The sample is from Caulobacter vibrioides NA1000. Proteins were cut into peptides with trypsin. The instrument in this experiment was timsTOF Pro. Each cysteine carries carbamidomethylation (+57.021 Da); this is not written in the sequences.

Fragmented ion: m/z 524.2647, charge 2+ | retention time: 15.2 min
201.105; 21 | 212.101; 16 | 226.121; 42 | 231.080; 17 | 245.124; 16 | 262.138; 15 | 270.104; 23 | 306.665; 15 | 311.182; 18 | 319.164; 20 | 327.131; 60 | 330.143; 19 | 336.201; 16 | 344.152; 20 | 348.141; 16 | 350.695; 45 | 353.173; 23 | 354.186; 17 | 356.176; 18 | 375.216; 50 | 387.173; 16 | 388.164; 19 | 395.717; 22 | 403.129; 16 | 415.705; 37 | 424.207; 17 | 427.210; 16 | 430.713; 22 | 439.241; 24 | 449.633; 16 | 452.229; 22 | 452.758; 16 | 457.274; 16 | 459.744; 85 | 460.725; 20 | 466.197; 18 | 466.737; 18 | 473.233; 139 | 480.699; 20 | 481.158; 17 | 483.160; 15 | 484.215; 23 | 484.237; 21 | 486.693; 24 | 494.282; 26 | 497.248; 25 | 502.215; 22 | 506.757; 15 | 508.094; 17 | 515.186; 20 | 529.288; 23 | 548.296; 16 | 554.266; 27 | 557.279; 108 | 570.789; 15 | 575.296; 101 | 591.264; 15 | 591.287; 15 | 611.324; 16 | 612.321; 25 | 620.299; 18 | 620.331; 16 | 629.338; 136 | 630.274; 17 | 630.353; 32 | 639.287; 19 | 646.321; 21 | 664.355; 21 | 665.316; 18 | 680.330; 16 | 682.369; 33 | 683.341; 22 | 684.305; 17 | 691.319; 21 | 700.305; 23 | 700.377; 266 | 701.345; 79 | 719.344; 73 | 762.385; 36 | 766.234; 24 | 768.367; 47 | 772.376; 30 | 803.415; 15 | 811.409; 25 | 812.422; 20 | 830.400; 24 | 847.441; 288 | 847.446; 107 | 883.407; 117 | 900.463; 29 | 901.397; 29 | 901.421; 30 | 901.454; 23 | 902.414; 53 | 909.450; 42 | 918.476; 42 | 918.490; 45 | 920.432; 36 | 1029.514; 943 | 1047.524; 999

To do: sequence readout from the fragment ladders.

Precursor m/z 524.2647 at 2+ works out to 1046.515 Da neutral mass.

Starting from water plus a proton (19.018), the y series reads from the C-terminus:
y2 262.138: +243.120 = perhaps D + K, or G + W, or R + S (order unknown)
y3 319.164: +57.026 = G
y5 473.233: +154.069 = perhaps G + P (order unknown)
y6 629.338: +156.105 = R
y7 700.377: +71.039 = A
y8 847.441: +147.064 = F
y9 918.476: +71.035 = A
Gap between the last y ion and the whole peptide (MH+): 129.05 = E

b ions in order from the N-terminus, measured from a proton (1.007):
b ion 575.296: +574.289 = a gap, not read here
b ion 901.421: +326.125 = perhaps Y + Y
From the last b ion to the whole peptide (MH+ - H2O): 128.09 = K

Joining the ladders at b 901.421 and y 262.138: 115.03 = D

Combined: EAFAR[154.069 Da]GDK. These steps give only the mass of each gap.

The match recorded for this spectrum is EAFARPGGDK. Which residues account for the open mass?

Gap 154.069 -> PG (154.074)
The peptide's calculated mass is 1046.515 Da.

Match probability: 0.99
Explained peaks: 262.138: y_2 | 319.164: y_3 | 473.233: y_5 | 629.338: y_6 | 700.377: y_7 | 350.695: y_7^2+ | 847.441: y_8 | 918.476: y_9 | 459.744: y_9^2+ | 575.296: b_5 | 901.421: b_9 | 611.324: y_6-H2O | 612.321: y_6-NH3 | 682.369: y_7-H2O | 683.341: y_7-NH3 | 830.400: y_8-NH3 | 415.705: y_8-NH3^2+ | 900.463: y_9-H2O | 901.454: y_9-NH3 | 330.143: b_3-H2O | 557.279: b_5-H2O | 356.176: b_7-H2O^2+ | 768.367: b_8-H2O | 883.407: b_9-H2O | 1047.524: prec | 311.182: int(RPG) | 327.131: int(PGGD) | 375.216: int(FAR)